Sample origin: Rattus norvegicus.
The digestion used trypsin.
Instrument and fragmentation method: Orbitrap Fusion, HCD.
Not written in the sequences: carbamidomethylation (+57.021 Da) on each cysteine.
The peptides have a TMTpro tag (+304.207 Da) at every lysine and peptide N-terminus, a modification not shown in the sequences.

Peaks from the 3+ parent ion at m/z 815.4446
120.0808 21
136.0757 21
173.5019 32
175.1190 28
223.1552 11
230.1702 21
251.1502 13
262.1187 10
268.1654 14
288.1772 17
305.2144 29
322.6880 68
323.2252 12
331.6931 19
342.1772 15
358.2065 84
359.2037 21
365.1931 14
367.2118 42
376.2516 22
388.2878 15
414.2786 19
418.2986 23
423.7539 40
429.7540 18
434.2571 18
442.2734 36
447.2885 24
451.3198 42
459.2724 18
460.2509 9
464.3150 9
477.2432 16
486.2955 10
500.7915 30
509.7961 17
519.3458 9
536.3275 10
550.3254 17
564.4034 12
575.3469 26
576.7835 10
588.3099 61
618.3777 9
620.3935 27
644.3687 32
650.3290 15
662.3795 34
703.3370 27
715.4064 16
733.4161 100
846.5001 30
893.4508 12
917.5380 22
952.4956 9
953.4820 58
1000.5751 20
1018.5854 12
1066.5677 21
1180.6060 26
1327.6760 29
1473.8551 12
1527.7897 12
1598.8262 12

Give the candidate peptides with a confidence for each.
* AAQSALATVFNLHLDQTPSR (prob. 99%)

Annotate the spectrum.
imm(F) 120.0808 | y1 175.1190 | internal LH-CO 223.1552 | internal LH 251.1502 | internal FN 262.1187 | whole tag 305.2144 | y3-NH3 342.1772 | y3 359.2037 | internal NLH 365.1931 | b1 376.2516 | b2 447.2885 | y4 460.2509 | y8²⁺ 477.2432 | b3 575.3469 | y5 588.3099 | b4-H2O 644.3687 | b4 662.3795 | y6 703.3370 | b5-H2O 715.4064 | b5 733.4161 | b6 846.5001 | b7 917.5380 | y8 953.4820 | b8-H2O 1000.5751 | b8 1018.5854 | y9 1066.5677 | y10 1180.6060 | y11 1327.6760 | y13 1527.7897 | y14 1598.8262

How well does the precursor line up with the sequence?
The m/z should be 815.4454 in theory, so the error is -1.0 ppm.

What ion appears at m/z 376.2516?
For m/z 376.2516, the assignment is b1: the first residue (A), charge 1+.